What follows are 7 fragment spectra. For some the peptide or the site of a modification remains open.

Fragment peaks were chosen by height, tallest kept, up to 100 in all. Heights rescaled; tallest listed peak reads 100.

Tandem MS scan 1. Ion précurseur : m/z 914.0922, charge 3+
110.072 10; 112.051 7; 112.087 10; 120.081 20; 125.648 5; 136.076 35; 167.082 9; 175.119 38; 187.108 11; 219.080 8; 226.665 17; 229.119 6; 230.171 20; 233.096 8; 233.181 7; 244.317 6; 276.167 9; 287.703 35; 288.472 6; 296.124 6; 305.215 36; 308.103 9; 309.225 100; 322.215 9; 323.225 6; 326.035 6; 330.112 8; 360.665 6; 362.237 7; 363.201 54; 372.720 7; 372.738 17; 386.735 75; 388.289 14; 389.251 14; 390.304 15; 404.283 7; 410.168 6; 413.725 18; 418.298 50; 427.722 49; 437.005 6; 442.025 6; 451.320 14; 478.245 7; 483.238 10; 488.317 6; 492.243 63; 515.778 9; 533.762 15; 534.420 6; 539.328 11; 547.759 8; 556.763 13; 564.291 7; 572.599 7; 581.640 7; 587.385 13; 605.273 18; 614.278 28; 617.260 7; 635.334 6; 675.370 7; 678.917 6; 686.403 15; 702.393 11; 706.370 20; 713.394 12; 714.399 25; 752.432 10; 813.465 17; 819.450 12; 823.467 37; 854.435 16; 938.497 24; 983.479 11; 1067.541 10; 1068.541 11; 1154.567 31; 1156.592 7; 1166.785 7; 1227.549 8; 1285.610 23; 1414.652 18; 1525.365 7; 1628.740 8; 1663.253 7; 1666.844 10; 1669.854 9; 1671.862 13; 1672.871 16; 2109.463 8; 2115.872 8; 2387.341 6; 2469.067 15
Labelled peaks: 175.119 [y1 +R]; 276.167 [y2 +T]; 389.251 [y3 +L]; 488.317 [y4 +V]; 752.432 [y6 +YT]; 823.467 [y7 +A]; 938.497 [y8 +D]; 1067.541 [y9 +E]; 1154.567 [y10 +S]; 1285.610 [y11 +M]; 1414.652 [y12 +E]; 1628.740 [y14 +DV]; 418.298 [b1 +(+304.21)-I]; 287.703 [b2++ +R]; 363.201 [b3++ +C(+47.98)]; 854.435 [b4 +E]; 427.722 [b4++]; 983.479 [b5 +E]; 492.243 [b5++]; 556.763 [b6++ +E]; 1227.549 [b7 +D]; 614.278 [b7++]; 483.238 [b5-H2O++]; 547.759 [b6-H2O++]; 605.273 [b7-H2O++]; 390.304 [a1]; 219.080 [MS internal]; 229.119 [VE internal]; 308.103 [RC(+47.98) internal]; 112.087 [imm. R-NH3]; 136.076 [imm. Y]; 305.215 [whole tag]; 1068.541 [y9 isotope]
Suggested sequence: (+304.21)-IRC(+47.98)EEEDVEMSEDAYTVLTR, 90%
Backbone bonds with an ion: 18 of 19
Species: Homo sapiens

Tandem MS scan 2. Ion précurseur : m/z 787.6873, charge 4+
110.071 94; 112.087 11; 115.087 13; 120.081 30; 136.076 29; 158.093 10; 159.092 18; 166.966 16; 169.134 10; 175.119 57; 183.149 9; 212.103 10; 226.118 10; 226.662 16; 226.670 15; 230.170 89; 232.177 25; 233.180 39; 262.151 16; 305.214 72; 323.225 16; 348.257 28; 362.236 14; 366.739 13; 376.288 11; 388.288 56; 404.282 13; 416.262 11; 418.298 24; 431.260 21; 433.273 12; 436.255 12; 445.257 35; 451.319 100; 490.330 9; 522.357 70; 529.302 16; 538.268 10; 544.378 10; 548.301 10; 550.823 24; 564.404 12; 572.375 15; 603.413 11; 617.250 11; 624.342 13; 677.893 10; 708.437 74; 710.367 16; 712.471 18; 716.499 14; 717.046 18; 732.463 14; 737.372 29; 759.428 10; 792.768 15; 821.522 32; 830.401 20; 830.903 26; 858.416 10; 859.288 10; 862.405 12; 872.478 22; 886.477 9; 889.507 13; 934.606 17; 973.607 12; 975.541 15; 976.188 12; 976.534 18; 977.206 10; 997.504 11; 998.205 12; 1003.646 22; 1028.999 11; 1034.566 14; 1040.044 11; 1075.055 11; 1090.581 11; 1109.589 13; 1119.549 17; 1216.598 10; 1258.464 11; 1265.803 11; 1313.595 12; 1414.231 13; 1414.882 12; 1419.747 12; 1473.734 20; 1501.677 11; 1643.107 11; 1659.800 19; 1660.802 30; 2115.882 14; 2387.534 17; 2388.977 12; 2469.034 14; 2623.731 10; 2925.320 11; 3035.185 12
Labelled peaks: 451.319 [y1 +K(+304.21)]; 522.357 [y2 +A]; 708.437 [y3 +W]; 821.522 [y4 +I]; 934.606 [y5 +I]; 712.471 [y7++ +GK(+304.21)]; 418.298 [b1 +(+304.21)-L]; 889.507 [b5]; 445.257 [b5++]; 529.302 [b7++ +PA]; 862.405 [b13++]; 872.478 [b5-NH3]; 436.255 [b5-H2O++]; 1473.734 [b11-CH4SO]; 1659.800 [b13-CH4SO]; 603.413 [GK(+304.21)I internal]; 716.499 [GK(+304.21)II internal]; 112.087 [imm. R-NH3]; 159.092 [imm. W]; 305.214 [whole tag]; 1660.802 [b13-CH4SO isotope]
Suggested sequence: (+304.21)-LGREEPAM(+15.99)SMDAN(+0.98)GK(+304.21)IIWAK(+304.21) with an M+1 precursor, 75%; else (+304.21)-LGREEPAM(+15.99)SMDANGK(+304.21)IIWAK(+304.21) with an M+2 precursor, 10%; else (+304.21)-LGREEPAMSM(+15.99)DANGK(+304.21)IIWAK(+304.21) with an M+2 precursor, 5%
Species: Homo sapiens

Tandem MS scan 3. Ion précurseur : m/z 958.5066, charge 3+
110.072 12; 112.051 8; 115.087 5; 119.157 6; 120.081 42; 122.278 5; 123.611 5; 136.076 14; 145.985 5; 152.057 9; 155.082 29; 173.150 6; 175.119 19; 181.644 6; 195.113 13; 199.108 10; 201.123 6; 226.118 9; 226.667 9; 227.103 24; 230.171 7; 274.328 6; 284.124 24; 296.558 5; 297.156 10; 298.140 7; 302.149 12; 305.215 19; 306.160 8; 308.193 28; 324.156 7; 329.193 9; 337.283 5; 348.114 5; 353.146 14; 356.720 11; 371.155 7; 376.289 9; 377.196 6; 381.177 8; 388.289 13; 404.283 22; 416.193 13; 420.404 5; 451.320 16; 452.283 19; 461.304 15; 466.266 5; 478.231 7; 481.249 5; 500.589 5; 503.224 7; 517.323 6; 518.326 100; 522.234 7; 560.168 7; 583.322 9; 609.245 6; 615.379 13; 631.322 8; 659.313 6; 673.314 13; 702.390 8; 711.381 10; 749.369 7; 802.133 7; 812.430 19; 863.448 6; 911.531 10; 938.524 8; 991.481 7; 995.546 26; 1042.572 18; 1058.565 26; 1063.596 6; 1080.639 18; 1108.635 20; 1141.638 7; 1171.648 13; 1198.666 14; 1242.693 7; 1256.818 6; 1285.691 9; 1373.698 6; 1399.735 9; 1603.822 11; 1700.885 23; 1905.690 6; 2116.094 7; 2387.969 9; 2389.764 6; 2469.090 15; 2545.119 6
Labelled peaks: 175.119 [y1 +R]; 306.160 [y2 +M]; 377.196 [y3 +A]; 404.283 [b1 +(+304.21)-V]; 461.304 [b2 +G]; 518.326 [b3 +G]; 615.379 [b4 +P]; 938.524 [b7 +PPE]; 995.546 [b8 +G]; 1108.635 [b9 +L]; 1042.572 [y9-CH4SO]; 1141.638 [y10-CH4SO]; 1198.666 [y11-CH4SO]; 1285.691 [y12-CH4SO]; 1399.735 [y13-CH4SO]; 1603.822 [y15-CH4SO]; 1700.885 [y16-CH4SO]; 376.289 [a1]; 1080.639 [a9]; 284.124 [PEG internal]; 302.149 [PGF internal]; 324.156 [PPE internal]; 381.177 [PPEG internal]; 416.193 [PGFN internal]; 478.231 [PPPEG internal]; 503.224 [PGFNS internal]; 120.081 [imm. F]; 305.215 [whole tag]
Suggested sequence: (+304.21)-VGGPPPEGLPGFNSGVM(+15.99)LLNLEAMR with an M+1 precursor, 55%; else (+304.21)-VGGPPPEGLPGFNSGVMLLNLEAM(+15.99)R with an M+1 precursor, 30%; else anything else, 15%
The fragments leave the site open.
Species: Homo sapiens

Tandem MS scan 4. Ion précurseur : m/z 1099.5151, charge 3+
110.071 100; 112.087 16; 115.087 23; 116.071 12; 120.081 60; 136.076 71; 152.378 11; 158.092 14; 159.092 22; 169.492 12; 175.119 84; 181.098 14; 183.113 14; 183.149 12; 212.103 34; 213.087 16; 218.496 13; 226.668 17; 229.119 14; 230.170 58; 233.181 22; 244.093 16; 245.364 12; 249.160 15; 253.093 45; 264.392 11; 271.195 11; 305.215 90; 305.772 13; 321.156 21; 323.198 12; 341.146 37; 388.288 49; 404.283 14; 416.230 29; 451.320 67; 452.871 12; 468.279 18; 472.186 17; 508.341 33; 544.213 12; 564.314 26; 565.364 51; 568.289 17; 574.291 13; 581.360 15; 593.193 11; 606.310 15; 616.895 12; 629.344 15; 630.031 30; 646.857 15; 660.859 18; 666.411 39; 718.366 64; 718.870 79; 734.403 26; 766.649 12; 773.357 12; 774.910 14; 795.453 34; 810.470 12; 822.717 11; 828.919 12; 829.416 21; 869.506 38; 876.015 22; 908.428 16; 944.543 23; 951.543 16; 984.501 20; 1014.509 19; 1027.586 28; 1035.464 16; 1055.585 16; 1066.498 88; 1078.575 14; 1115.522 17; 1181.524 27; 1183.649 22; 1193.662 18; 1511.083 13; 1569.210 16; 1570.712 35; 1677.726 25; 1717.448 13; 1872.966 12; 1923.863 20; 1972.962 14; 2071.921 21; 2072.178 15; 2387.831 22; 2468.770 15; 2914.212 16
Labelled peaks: 175.119 [y1 +R]; 568.289 [y4 +MVY]; 908.428 [y7 +PNE]; 1066.498 [y9 +SA]; 1181.524 [y10 +D]; 1677.726 [y14]; 468.279 [b1 +(+304.21)-Y]; 581.360 [b2 +L]; 1115.522 [b15++]; 158.092 [y1-NH3]; 321.156 [y2-NH3]; 112.087 [imm. R-NH3]; 120.081 [imm. F]; 136.076 [imm. Y]; 305.215 [whole tag]
Suggested sequence: (+304.21)-YLENQTFRFDYAFDDSAPNEMVYR with an M+1 precursor, 90%
Backbone bonds with an ion: 8 of 23
Species: Homo sapiens

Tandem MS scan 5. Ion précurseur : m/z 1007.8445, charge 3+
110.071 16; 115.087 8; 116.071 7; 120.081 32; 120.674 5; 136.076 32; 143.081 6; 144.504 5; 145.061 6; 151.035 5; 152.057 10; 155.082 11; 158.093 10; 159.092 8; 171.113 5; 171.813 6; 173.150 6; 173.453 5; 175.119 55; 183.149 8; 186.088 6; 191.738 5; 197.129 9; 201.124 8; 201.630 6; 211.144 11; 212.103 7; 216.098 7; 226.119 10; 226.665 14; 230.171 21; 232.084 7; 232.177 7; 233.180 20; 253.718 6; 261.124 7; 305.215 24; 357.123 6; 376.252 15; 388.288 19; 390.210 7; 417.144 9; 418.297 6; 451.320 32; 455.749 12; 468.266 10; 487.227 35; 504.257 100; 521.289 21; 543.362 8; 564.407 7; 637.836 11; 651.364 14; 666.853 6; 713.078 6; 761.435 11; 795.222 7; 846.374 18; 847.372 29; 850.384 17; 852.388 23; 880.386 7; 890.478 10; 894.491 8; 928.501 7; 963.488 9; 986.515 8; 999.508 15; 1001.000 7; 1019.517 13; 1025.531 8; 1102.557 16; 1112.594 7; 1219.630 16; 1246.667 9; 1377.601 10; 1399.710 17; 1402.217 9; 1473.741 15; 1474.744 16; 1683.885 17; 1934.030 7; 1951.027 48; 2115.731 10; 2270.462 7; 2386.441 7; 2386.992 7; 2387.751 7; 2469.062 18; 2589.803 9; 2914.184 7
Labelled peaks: 175.119 [y1 +R]; 543.362 [y5]; 761.435 [y7 +MS]; 890.478 [y8 +E]; 1019.517 [y9 +E]; 521.289 [b2 +(+304.21)-TD]; 504.257 [b7++]; 637.836 [b10++ +GPL]; 928.501 [b17++]; 158.093 [y1-NH3]; 1102.557 [y10-CH4SO]; 1473.741 [y15-CH4SO]; 1683.885 [y17-CH4SO]; 1951.027 [y20-CH4SO]; 999.508 [y20-NH3++]; 986.515 [precursor-CH4SO+++]; 305.215 [whole tag]; 1474.744 [y15-CH4SO isotope]
Suggested sequence: (+304.21)-TDTGRGN(+0.98)GPLPLGGSGLM(+15.99)EEMSALLAR, 85%; else anything else, 15%
Backbone bonds with an ion: 9 of 26
Species: Homo sapiens

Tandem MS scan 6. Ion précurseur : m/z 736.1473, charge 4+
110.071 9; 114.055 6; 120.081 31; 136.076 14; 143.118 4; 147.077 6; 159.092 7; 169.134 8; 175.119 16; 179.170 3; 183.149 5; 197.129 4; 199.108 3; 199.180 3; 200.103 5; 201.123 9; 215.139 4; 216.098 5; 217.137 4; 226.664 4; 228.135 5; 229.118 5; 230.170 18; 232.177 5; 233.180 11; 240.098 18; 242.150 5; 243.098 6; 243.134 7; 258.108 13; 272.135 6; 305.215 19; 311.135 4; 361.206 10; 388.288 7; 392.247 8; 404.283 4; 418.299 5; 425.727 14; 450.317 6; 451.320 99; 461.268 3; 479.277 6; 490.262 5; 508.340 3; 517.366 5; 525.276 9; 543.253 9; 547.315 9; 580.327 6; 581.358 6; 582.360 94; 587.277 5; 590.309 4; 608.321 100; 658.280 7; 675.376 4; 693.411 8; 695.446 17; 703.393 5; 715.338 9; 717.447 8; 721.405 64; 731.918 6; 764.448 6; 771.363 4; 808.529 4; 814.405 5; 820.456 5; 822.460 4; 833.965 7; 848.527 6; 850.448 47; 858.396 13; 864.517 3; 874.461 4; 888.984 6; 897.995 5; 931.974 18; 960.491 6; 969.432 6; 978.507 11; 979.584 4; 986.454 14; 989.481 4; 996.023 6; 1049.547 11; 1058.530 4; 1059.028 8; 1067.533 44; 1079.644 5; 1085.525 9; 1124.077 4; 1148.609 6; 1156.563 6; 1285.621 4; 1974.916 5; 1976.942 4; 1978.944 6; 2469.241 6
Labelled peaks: 451.320 [y1 +K(+304.21)]; 582.360 [y2 +M]; 695.446 [y3 +L]; 808.529 [y4 +L]; 1079.644 [y7 +GVD]; 392.247 [b1 +(+304.21)-S]; 479.277 [b2 +S]; 608.321 [b3 +E]; 721.405 [b4 +I]; 850.448 [b5 +E]; 978.507 [b6 +Q]; 1049.547 [b7 +A]; 1148.609 [b8 +V]; 874.461 [b13++]; 931.974 [b14++ +N(+0.98)]; 960.491 [b15++ +G]; 1067.533 [b17++ +VD]; 1124.077 [b18++ +L]; 888.984 [y13-NH3++]; 461.268 [b2-H2O]; 590.309 [b3-H2O]; 703.393 [b4-H2O]; 1058.530 [b17-H2O++]; 1059.028 [b17-NH3++]; 580.327 [a3]; 693.411 [a4]; 200.103 [QA internal]; 201.123 [SL internal]; 215.139 [EI-CO internal]; 216.098 [QS internal]; 228.135 [VQ internal]; 229.118 [LD internal]; 240.098 [EQ-H2O internal]; 243.134 [EI internal]; 258.108 [EQ internal]; 272.135 [DR internal]; 305.215 [whole tag]
Suggested sequence: (+304.21)-SSEIEQAVQSLDRN(+0.98)GVDLLMK(+304.21), 98%
Backbone bonds with an ion: 15 of 20
Species: Homo sapiens

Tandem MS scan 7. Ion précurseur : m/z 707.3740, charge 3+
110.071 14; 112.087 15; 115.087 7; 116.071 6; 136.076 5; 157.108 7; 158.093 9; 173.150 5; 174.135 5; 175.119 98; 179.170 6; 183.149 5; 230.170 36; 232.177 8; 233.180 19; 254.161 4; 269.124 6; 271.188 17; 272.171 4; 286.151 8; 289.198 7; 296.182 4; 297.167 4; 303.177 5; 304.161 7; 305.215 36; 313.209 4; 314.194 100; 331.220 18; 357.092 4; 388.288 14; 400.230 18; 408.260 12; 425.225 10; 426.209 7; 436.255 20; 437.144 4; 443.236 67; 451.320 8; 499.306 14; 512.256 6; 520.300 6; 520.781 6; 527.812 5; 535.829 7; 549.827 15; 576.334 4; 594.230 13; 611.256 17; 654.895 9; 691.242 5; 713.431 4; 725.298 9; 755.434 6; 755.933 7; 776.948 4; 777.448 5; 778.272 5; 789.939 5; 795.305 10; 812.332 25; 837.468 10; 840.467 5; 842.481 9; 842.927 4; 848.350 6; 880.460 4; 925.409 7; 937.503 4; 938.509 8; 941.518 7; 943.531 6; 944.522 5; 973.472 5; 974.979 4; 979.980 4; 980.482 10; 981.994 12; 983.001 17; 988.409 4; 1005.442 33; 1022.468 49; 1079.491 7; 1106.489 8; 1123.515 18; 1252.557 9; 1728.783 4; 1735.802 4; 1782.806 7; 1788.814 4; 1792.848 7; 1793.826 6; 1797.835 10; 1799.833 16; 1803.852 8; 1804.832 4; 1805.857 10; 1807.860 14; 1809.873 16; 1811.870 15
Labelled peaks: 175.119 [y1 +R]; 331.220 [y2 +R]; 611.256 [y4 +C(+47.98)E]; 725.298 [y5 +N]; 812.332 [y6 +S]; 925.409 [y7 +L]; 1022.468 [y8 +P]; 1123.515 [y9 +T]; 1252.557 [y10 +E]; 842.927 [y11++ +K(+304.21)]; 436.255 [b1 +(+304.21)-M]; 499.306 [b3++ +K(+304.21)E]; 549.827 [b4++ +T]; 654.895 [b6++ +PL]; 755.434 [b8++ +SN]; 157.108 [y1-H2O]; 158.093 [y1-NH3]; 313.209 [y2-H2O]; 314.194 [y2-NH3]; 443.236 [y3-NH3]; 594.230 [y4-NH3]; 795.305 [y6-NH3]; 1005.442 [y8-NH3]; 1106.489 [y9-NH3]; 408.260 [a1]; 286.151 [ER internal]; 437.144 [C(+47.98)ER internal]; 112.087 [imm. R-NH3]; 305.215 [whole tag]; 755.933 [b8++ isotope]
Suggested sequence: (+304.21)-MK(+304.21)ETPLSNC(+47.98)ERR, 90%
Backbone bonds with an ion: 10 of 11
Species: Homo sapiens

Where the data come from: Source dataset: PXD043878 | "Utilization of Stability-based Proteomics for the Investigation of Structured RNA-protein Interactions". The sample material stems from Homo sapiens. Sample details: strain: LNCaP; material: nuclear lysate. The digesting enzyme was trypsin. These are HCD spectra acquired on Orbitrap Exploris 480.